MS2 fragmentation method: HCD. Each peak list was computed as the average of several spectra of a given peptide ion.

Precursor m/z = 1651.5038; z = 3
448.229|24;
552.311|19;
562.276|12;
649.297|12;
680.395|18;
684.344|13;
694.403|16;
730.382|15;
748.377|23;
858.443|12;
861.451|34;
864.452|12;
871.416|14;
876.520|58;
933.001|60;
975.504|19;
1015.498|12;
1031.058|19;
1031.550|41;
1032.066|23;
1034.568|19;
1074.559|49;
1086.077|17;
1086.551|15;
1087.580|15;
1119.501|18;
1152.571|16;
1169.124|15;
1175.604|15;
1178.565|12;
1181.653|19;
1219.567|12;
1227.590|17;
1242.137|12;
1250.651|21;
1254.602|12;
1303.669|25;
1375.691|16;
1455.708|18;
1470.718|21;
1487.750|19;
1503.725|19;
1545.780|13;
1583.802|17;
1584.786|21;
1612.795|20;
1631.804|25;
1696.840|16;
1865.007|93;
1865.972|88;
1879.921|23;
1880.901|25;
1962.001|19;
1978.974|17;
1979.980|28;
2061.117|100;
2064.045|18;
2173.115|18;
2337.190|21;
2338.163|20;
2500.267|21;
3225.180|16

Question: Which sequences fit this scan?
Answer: GGHPVNSVLNVTQAEQTFVFDNVYFQPVPALLC(cam)EFSAPVKLEYK - 0.99

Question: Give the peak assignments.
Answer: 448.23 b5 | 552.31 y4 | 562.28 b6 | 649.30 b7 | 680.40 y5 | 684.34 int(PALLC(cam)E) | 730.38 b8-H2O | 748.38 b8 | 858.44 b17-NH3++ | 861.45 b9 | 876.52 y7 | 933.00 y16++ | 975.50 b10 | 1031.06 y18++ | 1031.55 y18++ 13C | 1032.07 y18++ 13C2 | 1034.57 y9 | 1074.56 b11 | 1086.08 y19-H2O++ | 1086.55 y19-NH3++ | 1175.60 b12 | 1181.65 y10 | 1227.59 b23++ | 1303.67 b13 | 1470.72 y12 | 1487.75 y25++ | 1503.73 b15 | 1583.80 y13 | 1584.79 b29-NH3++ | 1631.80 b16 | 1696.84 y14 | 1865.01 y16 | 1879.92 b18 | 1880.90 y32-NH3++ | 1962.00 b19-NH3 | 1978.97 b19 | 1979.98 b19 13C | 2061.12 y18 | 2337.19 b22-H2O | 2338.16 b22-NH3

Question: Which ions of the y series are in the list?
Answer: y4, y5, y7, y9, y10, y12, y13, y14, y16, y18 and y25.